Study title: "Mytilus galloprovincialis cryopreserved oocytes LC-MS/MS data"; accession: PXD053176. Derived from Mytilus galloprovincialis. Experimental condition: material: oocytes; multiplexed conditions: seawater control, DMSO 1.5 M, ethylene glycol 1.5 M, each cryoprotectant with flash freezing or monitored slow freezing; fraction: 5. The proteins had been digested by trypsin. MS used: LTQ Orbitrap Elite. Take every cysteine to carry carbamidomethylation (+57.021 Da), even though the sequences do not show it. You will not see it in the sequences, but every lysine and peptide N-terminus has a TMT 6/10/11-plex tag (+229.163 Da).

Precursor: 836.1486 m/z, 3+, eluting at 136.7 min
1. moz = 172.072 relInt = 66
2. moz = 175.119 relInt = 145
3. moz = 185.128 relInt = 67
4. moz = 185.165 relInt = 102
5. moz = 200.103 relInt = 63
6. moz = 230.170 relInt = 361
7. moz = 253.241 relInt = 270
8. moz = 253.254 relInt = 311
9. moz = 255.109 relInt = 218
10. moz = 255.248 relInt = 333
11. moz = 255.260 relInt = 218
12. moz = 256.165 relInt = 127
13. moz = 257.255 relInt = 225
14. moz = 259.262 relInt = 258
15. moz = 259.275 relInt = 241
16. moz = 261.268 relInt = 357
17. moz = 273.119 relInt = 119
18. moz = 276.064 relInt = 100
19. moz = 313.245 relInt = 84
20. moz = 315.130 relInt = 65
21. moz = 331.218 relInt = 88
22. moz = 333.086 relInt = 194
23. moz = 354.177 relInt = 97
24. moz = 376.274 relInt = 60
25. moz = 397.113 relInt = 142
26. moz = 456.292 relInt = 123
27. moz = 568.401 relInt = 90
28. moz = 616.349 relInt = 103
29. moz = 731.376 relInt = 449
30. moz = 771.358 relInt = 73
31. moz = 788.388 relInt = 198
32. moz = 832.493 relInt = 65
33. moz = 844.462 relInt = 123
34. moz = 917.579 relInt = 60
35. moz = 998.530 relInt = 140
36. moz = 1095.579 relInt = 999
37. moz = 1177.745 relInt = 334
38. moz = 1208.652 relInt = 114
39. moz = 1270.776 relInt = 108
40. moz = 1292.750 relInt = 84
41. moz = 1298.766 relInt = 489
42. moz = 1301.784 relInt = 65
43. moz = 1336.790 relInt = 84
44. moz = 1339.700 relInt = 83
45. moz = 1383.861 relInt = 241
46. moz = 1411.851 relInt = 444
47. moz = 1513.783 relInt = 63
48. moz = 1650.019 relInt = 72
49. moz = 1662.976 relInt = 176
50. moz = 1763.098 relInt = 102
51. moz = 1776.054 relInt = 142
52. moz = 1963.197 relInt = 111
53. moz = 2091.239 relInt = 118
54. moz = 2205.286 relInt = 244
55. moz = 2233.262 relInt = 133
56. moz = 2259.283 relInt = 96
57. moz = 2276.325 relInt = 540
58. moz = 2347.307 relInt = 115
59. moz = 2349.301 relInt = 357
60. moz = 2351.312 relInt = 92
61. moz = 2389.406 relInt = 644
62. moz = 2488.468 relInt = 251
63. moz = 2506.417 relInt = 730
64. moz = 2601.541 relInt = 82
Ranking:
  GTIDDIPKLPPLPGTETQR [90%]
PTMs: only the fixed ones; Elemental formula: C106[13C]8H190N26[15N]2O34; Calculated mass: 2505.4208 Da; Share of listed intensity explained: 40%; Bond coverage: 8 of 18; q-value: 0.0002; Protein's organism: Mytilus galloprovincialis; Observed mass: 2505.424 Da; Order not shown by the fragments: G1-D4, P7-K8, P11-L12, P13-Q18
Ions assigned:
- y(1), 175.119
- tag ion, 230.170
- internal IPK, 568.401
- b(4), 616.349
- b(5), 731.376
- y(7)-NH3, 771.358
- y(7), 788.388
- b(6), 844.462
- y(9), 998.530
- y(10), 1095.579
- y(11), 1208.652
- a(8), 1270.776
- b(8), 1298.766
- a(9), 1383.861
- b(9), 1411.851
- y(13), 1662.976
- y(14), 1776.054
- precursor, 2506.417